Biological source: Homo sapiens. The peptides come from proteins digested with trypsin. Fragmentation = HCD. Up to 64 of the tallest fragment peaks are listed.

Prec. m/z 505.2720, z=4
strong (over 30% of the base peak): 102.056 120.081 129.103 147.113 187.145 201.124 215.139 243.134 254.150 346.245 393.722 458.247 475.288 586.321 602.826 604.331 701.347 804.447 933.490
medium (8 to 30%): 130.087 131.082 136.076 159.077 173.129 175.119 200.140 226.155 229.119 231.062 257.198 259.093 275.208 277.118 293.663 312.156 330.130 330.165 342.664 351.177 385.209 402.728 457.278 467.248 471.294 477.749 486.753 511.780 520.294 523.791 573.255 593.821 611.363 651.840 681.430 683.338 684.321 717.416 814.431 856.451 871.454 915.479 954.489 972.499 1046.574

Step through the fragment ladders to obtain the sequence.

At charge 4+, a precursor m/z of 505.2720 gives a neutral mass of 2017.059 Da.

y series, C-terminal residue first, counted from water plus a proton (19.018):
y1 147.113: +128.095 = K
y2 275.208: +128.095 = K
y3 346.245: +71.037 = A
y4 475.288: +129.043 = E
y5 604.331: +129.043 = E
y6 717.416: +113.085 = L/I
y7 804.447: +87.031 = S
y8 933.490: +129.043 = E
y9 1046.574: +113.084 = L/I
The gap from the last y ion to the whole peptide (MH+) is 971.49, which corresponds to residues left unassigned

From the N-terminus, the b series, with one proton (1.007) as its origin:
b2 257.198: +256.191 = tentatively K + K
b4 471.294: +214.096 = perhaps D + V (order unknown)
b5 586.321: +115.027 = D
b6 701.347: +115.026 = D
b7 814.431: +113.084 = L/I
b8 871.454: +57.023 = G
b9 972.499: +101.045 = T

From these steps alone: <256.191><214.096>DDLGTLESLEEAKK. Read L as L or I.

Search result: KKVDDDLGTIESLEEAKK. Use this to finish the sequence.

Gap 256.191 -> KK (256.190)
Gap 214.096 -> VD (214.095)
Total: 2017.058 Da calculated, 2017.059 Da from the precursor.

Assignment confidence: 99%
Labelled peaks: immonium E (102.056), b2++ (129.103), y1-NH3+ (130.087), GT-CO internal (131.082), y1+ (147.113), GT internal (159.077), SL-CO internal (173.129), TI-CO internal (187.145), AK internal (200.140), SL internal (201.124), TI internal (215.139), DL internal (229.119), DD internal (231.062), IE internal (243.134), b2+ (257.198), EE internal (259.093), y2+ (275.208), b5++ (293.663), IES-H2O internal (312.156), VDD internal (330.130), IES internal (330.165), b6-NH3++ (342.664), y3+ (346.245), b6++ (351.177), y7-H2O++ (393.722), y7++ (402.728), y4-H2O+ (457.278), y8-H2O++ (458.247), y8++ (467.248), b4+ (471.294), y4+ (475.288), b9-H2O++ (477.749), b9++ (486.753), y9++ (523.791), b5+ (586.321), y11-H2O++ (593.821), y11++ (602.826), y5+ (604.331), b6-H2O+ (683.338), b6-NH3+ (684.321), b6+ (701.347), y6+ (717.416), y7+ (804.447), b7+ (814.431), b8+ (871.454), y8-H2O+ (915.479), y8+ (933.490), b9-H2O+ (954.489), b9+ (972.499), y9+ (1046.574)